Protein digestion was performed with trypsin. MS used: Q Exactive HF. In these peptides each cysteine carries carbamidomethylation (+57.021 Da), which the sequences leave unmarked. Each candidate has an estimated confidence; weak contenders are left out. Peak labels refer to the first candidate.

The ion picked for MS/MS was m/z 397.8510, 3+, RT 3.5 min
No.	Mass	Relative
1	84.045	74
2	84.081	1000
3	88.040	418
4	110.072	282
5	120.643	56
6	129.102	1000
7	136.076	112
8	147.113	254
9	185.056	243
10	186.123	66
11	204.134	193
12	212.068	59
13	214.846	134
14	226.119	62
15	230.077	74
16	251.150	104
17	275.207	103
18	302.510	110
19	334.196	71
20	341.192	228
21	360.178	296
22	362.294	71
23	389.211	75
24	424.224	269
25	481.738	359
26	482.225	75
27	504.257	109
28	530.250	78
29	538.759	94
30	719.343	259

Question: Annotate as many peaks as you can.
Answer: 147.113: y1 | 204.134: y2 | 341.192: y3 | 504.257: y4 | 719.343: y6 | 360.178: y6++ | 424.224: y7++ | 481.738: y8++ | 538.759: y9++ | 230.077: b2 | 129.102: y1-H2O | 186.123: y2-H2O | 530.250: y9-NH3++ | 212.068: b2-H2O | 88.040: a1 | 84.045: imm. Q-NH3 | 84.081: imm. K-NH3 | 110.072: imm. H | 136.076: imm. Y

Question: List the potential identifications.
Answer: DNDKSQYHGK
Match probability: 99%

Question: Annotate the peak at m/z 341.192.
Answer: Ion y3 is the peak at m/z 341.192: the last 3 residues (HGK), charge 1+.

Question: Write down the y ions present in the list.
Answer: y1, y2, y3, y4, y6, y7, y8 and y9.

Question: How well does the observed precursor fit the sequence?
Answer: The mass error is -0.4 ppm, as the calculated m/z is 397.8511.